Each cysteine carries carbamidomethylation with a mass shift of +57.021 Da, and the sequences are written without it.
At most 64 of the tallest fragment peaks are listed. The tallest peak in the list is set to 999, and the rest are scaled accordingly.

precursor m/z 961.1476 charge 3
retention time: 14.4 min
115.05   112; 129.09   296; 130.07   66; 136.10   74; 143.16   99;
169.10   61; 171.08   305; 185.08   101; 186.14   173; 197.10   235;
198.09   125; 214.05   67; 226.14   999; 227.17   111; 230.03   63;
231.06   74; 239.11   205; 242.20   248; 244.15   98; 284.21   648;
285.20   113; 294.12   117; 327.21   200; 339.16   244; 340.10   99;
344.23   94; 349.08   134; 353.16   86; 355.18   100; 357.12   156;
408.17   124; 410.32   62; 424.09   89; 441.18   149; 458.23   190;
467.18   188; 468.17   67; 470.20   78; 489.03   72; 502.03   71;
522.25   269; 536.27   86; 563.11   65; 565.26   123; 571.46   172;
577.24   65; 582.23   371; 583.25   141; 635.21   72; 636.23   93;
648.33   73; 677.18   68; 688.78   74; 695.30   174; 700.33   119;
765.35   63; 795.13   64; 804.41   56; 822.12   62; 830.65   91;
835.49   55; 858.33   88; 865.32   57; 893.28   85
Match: LGLAPQIQDLYGKVDFTEEEINNM[Oxidation]K 90%
Mods: oxidation on M24 | Formula: C127H201N31O43S | Precursor mass error: -0.2 ppm | Backbone bonds with an ion: 9 of 24 | Neutral mass: 2880.421 Da
Interpreted peaks: 284.21 -> b3+, 171.08 -> b2+, 129.09 -> y1-H2O+, 522.25 -> y4+, 327.21 -> a4+, 408.17 -> y3+, 294.12 -> y2+, 355.18 -> b4+, 893.28 -> y7+, 136.10 -> immonium Y, 635.21 -> y5+, 804.41 -> b8-NH3+, 835.49 -> y14++

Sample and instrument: Digestion enzyme: trypsin. These spectra were measured on Orbitrap Fusion Lumos. MS2 resolution: low (0.5 m/z tolerance).